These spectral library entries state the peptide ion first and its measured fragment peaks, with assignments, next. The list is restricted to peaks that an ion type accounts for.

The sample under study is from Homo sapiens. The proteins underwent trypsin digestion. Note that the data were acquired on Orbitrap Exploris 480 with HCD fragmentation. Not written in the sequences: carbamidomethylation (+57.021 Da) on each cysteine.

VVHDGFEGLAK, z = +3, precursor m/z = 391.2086
110.071 464 Imm-H
120.081 831 Imm-F
129.102 499 y1-H2O
130.086 398 y1-NH3
147.113 999 y1
200.139 129 y2-H2O
218.150 633 y2
310.113 123 internal-HDG
331.232 126 y3
336.204 132 b3
388.255 593 y4
487.242 204 y9 2+
499.286 179 y5-H2O
508.252 208 b5
517.299 164 y5
528.260 154 y10-NH3 2+
655.315 248 b6
836.414 179 y8
Certainty: very strong

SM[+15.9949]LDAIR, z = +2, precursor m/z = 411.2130
158.093 72 y1-NH3
171.076 324 b2-CH4SO
175.119 286 y1
235.075 264 b2
271.175 79 y2-NH3
359.240 580 y3
379.215 311 precursor-CH4SO 2+
474.266 614 y4
587.350 999 y5
Certainty: very strong

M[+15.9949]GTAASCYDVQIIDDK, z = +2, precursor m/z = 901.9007
141.067 163 b2-CH4SO
147.113 229 y1
205.064 999 b2
242.116 146 b3-CH4SO
242.150 411 internal-QI
262.141 419 y2
288.103 253 b3-H2O
306.113 233 b3
359.140 306 b4-H2O
377.167 543 y3
490.251 473 y4
603.335 323 y5
731.393 245 y6
1268.584 369 y10
1426.642 231 b13
Certainty: very strong

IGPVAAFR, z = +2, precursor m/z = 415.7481
120.081 381 Imm-F
143.118 107 a2
158.093 58 y1-NH3
171.114 132 b2
175.119 298 y1
254.151 75 internal-GPV
322.187 64 y2
330.696 364 y6 2+
393.226 175 y3
464.261 999 y4
563.329 522 y5
660.385 277 y6
717.407 756 y7
Certainty: very strong

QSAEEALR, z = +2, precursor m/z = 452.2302
175.119 501 y1
188.104 71 a2
198.087 203 b2-H2O
201.088 221 internal-AE
288.202 96 y2
359.241 308 y3
443.225 999 precursor-H2O 2+
488.283 443 y4
599.320 234 y5-H2O
617.324 379 y5
688.362 458 y6
775.395 245 y7
Certainty: very strong